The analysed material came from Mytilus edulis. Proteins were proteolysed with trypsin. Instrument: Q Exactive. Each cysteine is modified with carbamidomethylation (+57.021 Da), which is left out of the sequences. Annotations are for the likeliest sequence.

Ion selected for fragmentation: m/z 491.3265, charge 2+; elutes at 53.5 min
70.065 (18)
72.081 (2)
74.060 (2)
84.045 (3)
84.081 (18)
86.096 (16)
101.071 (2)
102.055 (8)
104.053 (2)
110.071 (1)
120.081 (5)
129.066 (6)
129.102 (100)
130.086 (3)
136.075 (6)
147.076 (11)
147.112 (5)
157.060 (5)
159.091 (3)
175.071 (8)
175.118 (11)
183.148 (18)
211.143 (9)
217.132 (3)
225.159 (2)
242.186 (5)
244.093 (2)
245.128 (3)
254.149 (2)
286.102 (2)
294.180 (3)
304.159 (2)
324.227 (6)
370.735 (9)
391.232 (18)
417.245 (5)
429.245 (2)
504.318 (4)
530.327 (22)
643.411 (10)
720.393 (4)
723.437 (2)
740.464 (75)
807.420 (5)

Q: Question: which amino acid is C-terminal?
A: Arginine (R).

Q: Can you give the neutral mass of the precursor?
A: 980.638 Da; that is (m/z − 1.00728) times 2.

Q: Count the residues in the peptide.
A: 8 residues.

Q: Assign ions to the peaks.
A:
175.12,y1
304.16,y2
417.25,y3
530.33,y4
643.41,y5
740.46,y6
370.74,y6(2+)
242.19,b2
723.44,y6-NH3
225.16,b2-NH3
324.23,int PIL
70.07,immonium P
84.05,immonium E-H2O
84.08,immonium K-NH3
86.10,immonium L/I
102.06,immonium E

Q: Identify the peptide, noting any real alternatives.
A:
1) LKPILLER 0.99

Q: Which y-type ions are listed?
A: y1, y2, y3, y4, y5 and y6.

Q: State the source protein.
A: Tetraspanin (MEDL_37698, A0A8S3SXV7), residues 125 to 132.

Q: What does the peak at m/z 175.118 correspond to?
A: The ion y1 accounts for m/z 175.118: the last residue (R), charge 1+.

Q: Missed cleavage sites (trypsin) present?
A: No missed cleavages.